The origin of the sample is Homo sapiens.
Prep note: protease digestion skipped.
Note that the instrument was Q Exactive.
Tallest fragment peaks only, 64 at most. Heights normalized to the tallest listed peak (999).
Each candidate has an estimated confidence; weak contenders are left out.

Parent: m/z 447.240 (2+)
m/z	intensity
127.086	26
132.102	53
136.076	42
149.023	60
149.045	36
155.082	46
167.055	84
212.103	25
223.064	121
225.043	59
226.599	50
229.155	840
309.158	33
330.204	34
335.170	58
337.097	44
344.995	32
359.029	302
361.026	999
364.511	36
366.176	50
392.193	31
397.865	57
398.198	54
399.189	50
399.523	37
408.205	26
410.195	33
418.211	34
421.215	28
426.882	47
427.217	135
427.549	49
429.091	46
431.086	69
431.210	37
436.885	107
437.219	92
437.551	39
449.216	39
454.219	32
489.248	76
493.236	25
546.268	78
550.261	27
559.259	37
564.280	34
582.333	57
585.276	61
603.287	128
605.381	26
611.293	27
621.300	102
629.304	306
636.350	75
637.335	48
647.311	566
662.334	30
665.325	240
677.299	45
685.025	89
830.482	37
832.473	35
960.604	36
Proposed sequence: GPGPGPTTPL, confident, 99%
Theoretical neutral mass: 892.4654 Da | Explained intensity: 33% | Bond coverage: 7 of 9 | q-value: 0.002 | Species: Homo sapiens | Measured neutral mass: 892.465 Da | Stretches of unproven order: G1-P2, P6-T7
Ion assignments: y2 at 229.16, b8-H2O at 647.31, b8 at 665.33, b7-H2O at 546.27, y1 at 132.10, b5 at 366.18, a8 at 637.34, b2 at 155.08, y3 at 330.20, b7 at 564.28, b4 at 309.16, a2 at 127.09, b3 at 212.10